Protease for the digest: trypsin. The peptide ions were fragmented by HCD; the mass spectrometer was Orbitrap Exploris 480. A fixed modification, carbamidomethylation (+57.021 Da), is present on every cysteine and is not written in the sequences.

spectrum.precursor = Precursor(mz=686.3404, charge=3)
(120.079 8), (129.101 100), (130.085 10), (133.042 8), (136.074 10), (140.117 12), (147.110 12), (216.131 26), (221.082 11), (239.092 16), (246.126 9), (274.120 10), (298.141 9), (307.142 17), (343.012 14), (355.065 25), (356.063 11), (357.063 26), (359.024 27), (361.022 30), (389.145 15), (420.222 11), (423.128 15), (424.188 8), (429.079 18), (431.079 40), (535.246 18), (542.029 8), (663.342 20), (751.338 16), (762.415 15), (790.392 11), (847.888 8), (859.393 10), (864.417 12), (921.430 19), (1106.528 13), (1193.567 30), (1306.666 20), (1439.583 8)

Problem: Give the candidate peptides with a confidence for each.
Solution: SKFDCLLSSEQVKDLCK - near certain

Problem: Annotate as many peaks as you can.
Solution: imm F (120.079) | y1-H2O (129.101) | y1-NH3 (130.085) | imm C(cam) (133.042) | y1 (147.110) | b2 (216.131) | y2 (307.142) | int DCL (389.145) | y3 (420.222) | int FDC (423.128) | y4 (535.246) | y5 (663.342) | b6 (751.338) | y6 (762.415) | y13(2+) (790.392) | y14(2+) (847.888) | b7 (864.417) | y15(2+) (921.430) | y9 (1106.528) | y10 (1193.567) | y11 (1306.666)

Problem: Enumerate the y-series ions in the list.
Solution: y1, y2, y3, y4, y5, y6, y9, y10, y11, y13, y14 and y15.

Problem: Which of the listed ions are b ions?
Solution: b2, b6 and b7.